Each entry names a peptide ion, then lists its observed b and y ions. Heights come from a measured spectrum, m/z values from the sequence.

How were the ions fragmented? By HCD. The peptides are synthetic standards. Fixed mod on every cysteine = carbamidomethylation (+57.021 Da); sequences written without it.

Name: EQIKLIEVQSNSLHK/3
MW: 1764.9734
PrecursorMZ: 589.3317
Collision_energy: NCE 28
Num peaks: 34
147.113 181 y1
258.108 176 b2
284.172 220 y2
299.669 16 y5++
343.185 109 y6++
363.231 13 b6++
371.193 58 b3
397.256 41 y3
407.214 165 y7++
427.753 73 b7++
456.749 189 y8++
477.287 51 b8++
499.287 16 b4
521.270 85 y9++
541.316 37 b9++
577.812 44 y10++
584.832 15 b10++
598.331 210 y5
612.372 86 b5
634.354 63 y11++
685.363 999 y6
685.370 999 b12++
698.401 165 y12++
725.456 81 b6
754.943 226 y13++
810.441 76 b14++
813.421 456 y7
818.973 26 y14++
854.498 272 b7
912.490 142 y8
953.567 122 b8
1041.532 60 y9
1081.625 15 b9
1154.616 16 y10

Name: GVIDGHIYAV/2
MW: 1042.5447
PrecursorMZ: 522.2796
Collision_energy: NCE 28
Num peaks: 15
118.086 896 y1
157.097 550 b2
189.123 632 y2
270.181 80 b3
330.179 42 y6++
444.235 250 y8++
463.740 53 b9++
579.289 134 b6
602.330 57 y5
659.351 190 y6
692.373 346 b7
774.378 839 y7
855.436 569 b8
887.462 999 y8
926.473 839 b9

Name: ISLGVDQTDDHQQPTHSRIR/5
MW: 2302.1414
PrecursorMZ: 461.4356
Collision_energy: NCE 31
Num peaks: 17
175.119 145 y1
201.123 330 b2
371.229 220 b4
420.562 201 y10+++
433.751 475 y7++
458.904 261 y11+++
470.297 60 b5
497.247 442 y12+++
497.781 198 y8++
530.929 999 y13+++
561.810 343 y9++
611.958 225 y15+++
630.339 287 y10++
687.853 212 y11++
745.366 168 y12++
795.890 174 y13++
917.433 88 y15++

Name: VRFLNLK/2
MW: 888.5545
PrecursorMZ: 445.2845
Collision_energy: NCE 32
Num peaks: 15
147.113 347 y1
256.177 67 b2
258.668 3 b4++
260.197 113 y2
315.690 62 b5++
372.232 9 b6++
374.240 34 y3
395.750 15 y6++
403.245 65 b3
487.324 16 y4
516.329 211 b4
630.372 999 b5
634.392 68 y5
743.456 231 b6
790.493 12 y6

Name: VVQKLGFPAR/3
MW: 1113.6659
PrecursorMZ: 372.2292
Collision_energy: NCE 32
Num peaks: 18
172.108 115 y3++
175.119 379 y1
199.144 110 b2
245.642 6 y4++
246.156 117 y2
330.695 6 y6++
343.209 696 y3
394.742 117 y7++
455.298 9 b4
458.772 8 y8++
490.277 139 y4
508.306 22 y9++
547.299 989 y5
625.403 19 b6
660.383 999 y6
772.472 9 b7
788.478 327 y7
916.536 17 y8

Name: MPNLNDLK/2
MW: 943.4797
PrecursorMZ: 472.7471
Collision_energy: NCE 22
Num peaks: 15
147.113 68 y1
229.101 67 b2
260.197 509 y2
343.143 30 b3
358.701 36 y6++
375.224 11 y3
407.227 999 y7++
456.228 36 b4
489.267 64 y4
570.270 11 b5
602.351 62 y5
685.297 430 b6
716.394 257 y6
798.381 25 b7
813.446 687 y7